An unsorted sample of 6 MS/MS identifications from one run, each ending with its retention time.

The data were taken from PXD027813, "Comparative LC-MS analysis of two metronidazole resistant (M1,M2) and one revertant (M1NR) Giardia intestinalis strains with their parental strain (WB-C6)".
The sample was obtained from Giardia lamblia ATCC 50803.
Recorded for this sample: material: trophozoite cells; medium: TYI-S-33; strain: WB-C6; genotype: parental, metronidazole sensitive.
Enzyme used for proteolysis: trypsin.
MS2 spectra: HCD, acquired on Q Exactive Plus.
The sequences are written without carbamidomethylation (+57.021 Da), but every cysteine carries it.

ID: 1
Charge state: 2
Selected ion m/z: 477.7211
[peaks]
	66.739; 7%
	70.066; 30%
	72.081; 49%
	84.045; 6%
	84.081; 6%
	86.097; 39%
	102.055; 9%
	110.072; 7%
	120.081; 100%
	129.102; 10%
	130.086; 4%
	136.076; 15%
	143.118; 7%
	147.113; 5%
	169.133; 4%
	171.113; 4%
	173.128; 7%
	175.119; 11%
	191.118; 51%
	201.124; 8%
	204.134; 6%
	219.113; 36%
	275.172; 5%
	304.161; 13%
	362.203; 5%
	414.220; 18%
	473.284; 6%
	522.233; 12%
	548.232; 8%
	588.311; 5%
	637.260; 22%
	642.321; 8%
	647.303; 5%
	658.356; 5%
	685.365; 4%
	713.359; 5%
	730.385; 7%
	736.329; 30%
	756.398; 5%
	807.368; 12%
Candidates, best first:
1. FAVDCSAGK | secure
Peak labels:
imm. V: 72.081
imm. K-NH3: 84.081
imm. F: 120.081
y1-H2O: 129.102
y1-NH3: 130.086
AV-CO internal: 143.118
y1: 147.113
AV internal: 171.113
a2: 191.118
y2: 204.134
b2: 219.113
y3: 275.172
y4: 362.203
y5: 522.233
y6: 637.260
y7: 736.329
y8: 807.368
RT: 28.7 min

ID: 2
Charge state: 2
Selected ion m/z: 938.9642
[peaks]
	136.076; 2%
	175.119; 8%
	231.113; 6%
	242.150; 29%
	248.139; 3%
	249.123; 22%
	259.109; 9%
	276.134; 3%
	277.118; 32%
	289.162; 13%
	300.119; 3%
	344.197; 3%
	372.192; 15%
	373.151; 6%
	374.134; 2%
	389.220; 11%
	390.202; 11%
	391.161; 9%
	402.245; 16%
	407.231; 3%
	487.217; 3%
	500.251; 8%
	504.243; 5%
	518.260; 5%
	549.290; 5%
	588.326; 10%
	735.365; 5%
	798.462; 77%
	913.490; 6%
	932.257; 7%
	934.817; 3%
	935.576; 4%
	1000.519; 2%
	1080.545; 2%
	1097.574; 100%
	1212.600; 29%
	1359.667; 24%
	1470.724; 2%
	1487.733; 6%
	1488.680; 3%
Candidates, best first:
1. EFLQFDPSDPLWINR | secure
Peak labels:
y1: 175.119
LQ internal: 242.150
QF-CO internal: 248.139
a2: 249.123
b2-H2O: 259.109
QF internal: 276.134
b2: 277.118
y2: 289.162
DPS internal: 300.119
b3-H2O: 372.192
FLQ internal: 389.220
b3: 390.202
QFD internal: 391.161
y3: 402.245
b4-H2O: 500.251
LQFD internal: 504.243
b4: 518.260
y9^2+: 549.290
y4: 588.326
y12-H2O^2+: 735.365
y6: 798.462
y7: 913.490
y8: 1000.519
y9-NH3: 1080.545
y9: 1097.574
y10: 1212.600
y11: 1359.667
y12: 1487.733
RT: 108.3 min

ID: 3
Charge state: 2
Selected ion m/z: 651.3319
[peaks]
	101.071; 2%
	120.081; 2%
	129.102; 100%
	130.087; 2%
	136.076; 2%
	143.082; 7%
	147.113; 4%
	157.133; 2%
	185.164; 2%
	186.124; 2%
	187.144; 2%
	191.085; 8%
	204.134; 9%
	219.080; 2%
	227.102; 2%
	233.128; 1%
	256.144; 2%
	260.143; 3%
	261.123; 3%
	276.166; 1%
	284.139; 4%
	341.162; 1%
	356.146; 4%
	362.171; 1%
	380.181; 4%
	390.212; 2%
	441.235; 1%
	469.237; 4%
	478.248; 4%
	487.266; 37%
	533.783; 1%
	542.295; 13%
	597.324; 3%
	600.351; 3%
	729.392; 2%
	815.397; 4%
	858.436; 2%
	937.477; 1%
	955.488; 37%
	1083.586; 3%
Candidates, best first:
1. SMKPEEIPWGK | secure
Peak labels:
y1-H2O: 129.102
y1-NH3: 130.087
y1: 147.113
y2-H2O: 186.124
a2: 191.085
y2: 204.134
b2: 219.080
PE internal: 227.102
PW-CO internal: 256.144
MK internal: 260.143
PW internal: 284.139
PWG internal: 341.162
PEE internal: 356.146
y3: 390.212
y8^2+: 478.248
y4: 487.266
y9-NH3^2+: 533.783
y9^2+: 542.295
y5: 600.351
y6: 729.392
b7: 815.397
y7: 858.436
y8-H2O: 937.477
y8: 955.488
y9: 1083.586
RT: 50.3 min

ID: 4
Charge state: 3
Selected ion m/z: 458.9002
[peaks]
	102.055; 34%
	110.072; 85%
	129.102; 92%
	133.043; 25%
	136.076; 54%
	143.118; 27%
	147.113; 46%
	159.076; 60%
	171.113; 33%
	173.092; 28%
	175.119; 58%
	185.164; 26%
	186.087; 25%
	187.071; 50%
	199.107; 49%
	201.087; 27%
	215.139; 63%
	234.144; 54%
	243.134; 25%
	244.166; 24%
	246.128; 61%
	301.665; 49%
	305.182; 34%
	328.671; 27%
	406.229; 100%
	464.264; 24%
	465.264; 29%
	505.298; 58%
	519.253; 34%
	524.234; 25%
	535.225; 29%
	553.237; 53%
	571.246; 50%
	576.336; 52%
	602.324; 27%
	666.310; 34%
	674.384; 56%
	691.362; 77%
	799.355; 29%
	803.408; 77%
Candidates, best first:
1. TGHSSTLDAVTASK | secure
Peak labels:
imm. H: 110.072
y1-H2O: 129.102
AV-CO internal: 143.118
y1: 147.113
b2: 159.076
AV internal: 171.113
TA internal: 173.092
DA internal: 187.071
TL internal: 215.139
y2: 234.144
y3: 305.182
y4: 406.229
y5: 505.298
b6-H2O: 553.237
b6: 571.246
y6: 576.336
y7: 691.362
b8: 799.355
RT: 24.3 min

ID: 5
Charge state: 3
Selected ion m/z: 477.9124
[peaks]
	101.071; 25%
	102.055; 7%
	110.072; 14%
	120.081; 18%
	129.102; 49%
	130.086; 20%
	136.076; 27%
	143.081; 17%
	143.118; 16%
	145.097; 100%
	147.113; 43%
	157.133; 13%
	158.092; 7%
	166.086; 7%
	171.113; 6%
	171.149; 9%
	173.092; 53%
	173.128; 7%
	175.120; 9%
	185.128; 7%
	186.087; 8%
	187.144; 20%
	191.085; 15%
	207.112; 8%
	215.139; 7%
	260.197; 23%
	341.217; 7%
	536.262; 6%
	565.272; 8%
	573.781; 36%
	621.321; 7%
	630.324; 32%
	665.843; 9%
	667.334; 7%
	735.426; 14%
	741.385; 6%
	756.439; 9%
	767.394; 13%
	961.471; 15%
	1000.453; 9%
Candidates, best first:
1. TALGQGHSYQELK | secure
Peak labels:
imm. Q: 101.071
imm. E: 102.055
imm. H: 110.072
y1-H2O: 129.102
y1-NH3: 130.086
imm. Y: 136.076
LG-CO internal: 143.118
a2: 145.097
y1: 147.113
AL-CO internal: 157.133
GQ-CO internal: 158.092
LG internal: 171.113
b2: 173.092
AL internal: 185.128
GQ internal: 186.087
y2: 260.197
y9-H2O^2+: 536.262
y10-NH3^2+: 565.272
y10^2+: 573.781
y11-H2O^2+: 621.321
y11^2+: 630.324
y12^2+: 665.843
y6: 767.394
y8: 961.471
RT: 31.9 min

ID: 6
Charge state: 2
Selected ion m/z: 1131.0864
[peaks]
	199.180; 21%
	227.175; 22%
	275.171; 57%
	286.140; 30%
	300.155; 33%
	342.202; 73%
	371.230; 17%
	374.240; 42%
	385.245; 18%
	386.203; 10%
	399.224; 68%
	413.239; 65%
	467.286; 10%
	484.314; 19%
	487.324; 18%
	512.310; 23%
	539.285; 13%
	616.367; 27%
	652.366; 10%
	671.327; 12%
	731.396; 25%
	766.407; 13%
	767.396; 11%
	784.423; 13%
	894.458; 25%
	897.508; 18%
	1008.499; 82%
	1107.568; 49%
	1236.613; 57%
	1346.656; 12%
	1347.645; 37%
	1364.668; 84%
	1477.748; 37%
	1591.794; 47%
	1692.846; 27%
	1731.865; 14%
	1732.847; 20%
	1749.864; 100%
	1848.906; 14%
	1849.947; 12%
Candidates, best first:
1. ILDAVGTNIQEVNYDEIVGAK | secure
Peak labels:
a2: 199.180
b2: 227.175
y3: 275.171
DAV internal: 286.140
LDA internal: 300.155
b3: 342.202
y4: 374.240
a4: 385.245
GTNI internal: 386.203
LDAV internal: 399.224
b4: 413.239
a5: 484.314
y5: 487.324
b5: 512.310
y6: 616.367
b7-H2O: 652.366
y7: 731.396
b8-H2O: 766.407
b8-NH3: 767.396
b8: 784.423
y8: 894.458
b9: 897.508
y9: 1008.499
y10: 1107.568
y11: 1236.613
y12-H2O: 1346.656
y12-NH3: 1347.645
y12: 1364.668
y13: 1477.748
y14: 1591.794
y15: 1692.846
y16-H2O: 1731.865
y16-NH3: 1732.847
y16: 1749.864
RT: 89.2 min